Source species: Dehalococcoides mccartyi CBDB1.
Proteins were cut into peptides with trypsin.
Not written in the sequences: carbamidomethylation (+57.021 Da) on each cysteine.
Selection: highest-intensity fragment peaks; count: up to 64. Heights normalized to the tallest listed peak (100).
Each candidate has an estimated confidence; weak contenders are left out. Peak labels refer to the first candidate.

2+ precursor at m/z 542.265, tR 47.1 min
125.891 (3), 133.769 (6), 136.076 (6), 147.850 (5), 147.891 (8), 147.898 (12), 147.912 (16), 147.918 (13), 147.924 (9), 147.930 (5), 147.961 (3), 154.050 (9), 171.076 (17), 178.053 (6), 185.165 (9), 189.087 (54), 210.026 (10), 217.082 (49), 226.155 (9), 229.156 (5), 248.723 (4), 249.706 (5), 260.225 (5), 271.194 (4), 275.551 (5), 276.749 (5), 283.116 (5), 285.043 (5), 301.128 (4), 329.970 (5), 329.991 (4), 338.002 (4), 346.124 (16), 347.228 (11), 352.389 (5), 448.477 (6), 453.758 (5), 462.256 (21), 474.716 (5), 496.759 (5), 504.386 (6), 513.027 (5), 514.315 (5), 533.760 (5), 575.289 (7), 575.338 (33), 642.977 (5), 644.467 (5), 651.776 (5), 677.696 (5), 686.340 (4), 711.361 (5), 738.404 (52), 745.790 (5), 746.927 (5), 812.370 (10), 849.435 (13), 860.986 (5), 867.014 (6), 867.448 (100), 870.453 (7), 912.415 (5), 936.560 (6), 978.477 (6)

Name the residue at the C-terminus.
K, lysine.

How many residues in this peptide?
Length: 9 residues.

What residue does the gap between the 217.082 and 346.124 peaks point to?
The distance between the peaks is 129.042, which fits the residue mass of glutamate (E), 129.043.

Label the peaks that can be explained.
y3 at 347.228, y4 at 462.256, y5 at 575.338, y6 at 738.404, y7 at 867.448, b2 at 217.082, b3 at 346.124, y7-H2O at 849.435, y8-H2O at 978.477, a2 at 189.087, imm Y at 136.076

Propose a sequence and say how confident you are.
SEEYLDSLK
Confidence: 99%

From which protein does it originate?
Protein GrpE (grpE, A0A916KN20), residues 40 to 48.

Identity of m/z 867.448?
m/z 867.448 is due to y7, that is, the last 7 residues (EYLDSLK), charge 1+.

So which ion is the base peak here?
Assignment for m/z 867.448: y7, i.e. the last 7 residues (EYLDSLK), charge 1+.